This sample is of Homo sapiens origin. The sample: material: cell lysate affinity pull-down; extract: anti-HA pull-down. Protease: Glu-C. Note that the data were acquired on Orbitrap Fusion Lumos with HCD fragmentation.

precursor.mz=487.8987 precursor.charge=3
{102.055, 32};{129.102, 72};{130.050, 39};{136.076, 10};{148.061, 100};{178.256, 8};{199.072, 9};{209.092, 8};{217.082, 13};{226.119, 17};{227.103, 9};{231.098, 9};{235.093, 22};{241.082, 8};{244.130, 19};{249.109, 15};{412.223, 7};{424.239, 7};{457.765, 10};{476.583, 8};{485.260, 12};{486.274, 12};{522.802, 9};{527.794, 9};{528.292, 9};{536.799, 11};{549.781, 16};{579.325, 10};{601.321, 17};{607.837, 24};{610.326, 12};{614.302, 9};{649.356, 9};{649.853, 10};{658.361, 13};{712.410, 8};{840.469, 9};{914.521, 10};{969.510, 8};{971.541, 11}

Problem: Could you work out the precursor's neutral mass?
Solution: 1460.674 Da, i.e. (m/z − 1.00728) × 3.

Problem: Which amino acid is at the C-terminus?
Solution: Glutamate (E).

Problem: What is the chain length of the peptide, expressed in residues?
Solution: Its length is 12 residues.

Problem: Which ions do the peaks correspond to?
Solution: 102.055 imm(E), 130.050 y1-H2O, 148.061 y1, 217.082 y2-H2O, 226.119 b2-H2O, 227.103 b2-NH3, 235.093 y2, 244.130 b2, 412.223 b7-NH3 2+, 485.260 b8 2+, 528.292 b4, 549.781 b9 2+, 614.302 b10 2+, 712.410 b6, 840.469 b7, 969.510 b8

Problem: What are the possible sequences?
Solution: DKQRLAQEEESE
Assignment confidence: confident

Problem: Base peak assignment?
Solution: m/z 148.061 is assigned as y1, that is, the last residue (E), charge 1+.

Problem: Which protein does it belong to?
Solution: Pescadillo homolog (PES1, O00541), residues 520 to 531.